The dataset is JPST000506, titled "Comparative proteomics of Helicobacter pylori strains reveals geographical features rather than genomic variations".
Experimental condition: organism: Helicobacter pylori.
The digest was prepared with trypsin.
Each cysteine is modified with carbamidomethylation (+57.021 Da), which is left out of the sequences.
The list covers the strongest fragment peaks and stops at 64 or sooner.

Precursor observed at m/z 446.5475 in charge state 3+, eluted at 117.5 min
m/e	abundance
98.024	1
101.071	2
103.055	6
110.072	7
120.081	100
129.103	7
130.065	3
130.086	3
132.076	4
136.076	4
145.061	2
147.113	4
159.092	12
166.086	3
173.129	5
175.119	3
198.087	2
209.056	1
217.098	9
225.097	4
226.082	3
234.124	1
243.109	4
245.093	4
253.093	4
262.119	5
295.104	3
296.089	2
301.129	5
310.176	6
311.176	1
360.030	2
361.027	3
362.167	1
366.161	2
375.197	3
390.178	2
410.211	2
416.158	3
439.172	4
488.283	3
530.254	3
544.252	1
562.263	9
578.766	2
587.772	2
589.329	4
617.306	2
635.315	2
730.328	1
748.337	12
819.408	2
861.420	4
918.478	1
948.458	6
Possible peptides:
#1 FNQSLWDHYK | 99%
Modified residues: none
Molecular formula: C63H84N16O17
Precursor error: +0.5 ppm
Intensity explained: 74%
Bond coverage: 7 of 9
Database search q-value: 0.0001
Measured neutral mass: 1336.621 Da
Order not shown by the fragments: F1-N2, D7-H8
Annotated peaks: 101.07 imm. Q; 110.07 imm. H; 120.08 imm. F; 129.10 y1-H2O; 130.09 y1-NH3; 136.08 imm. Y; 147.11 y1; 159.09 imm. W; 225.10 DH-CO internal; 234.12 a2; 243.11 NQ internal; 245.09 b2-NH3; 253.09 DH internal; 262.12 b2; 301.13 HY internal; 310.18 y2; 366.16 y5-NH3 2+; 390.18 b3; 416.16 DHY internal; 439.17 WDH internal; 530.25 y8-NH3 2+; 544.25 y4-H2O; 562.26 y4; 730.33 y5-H2O; 748.34 y5; 861.42 y6; 948.46 y7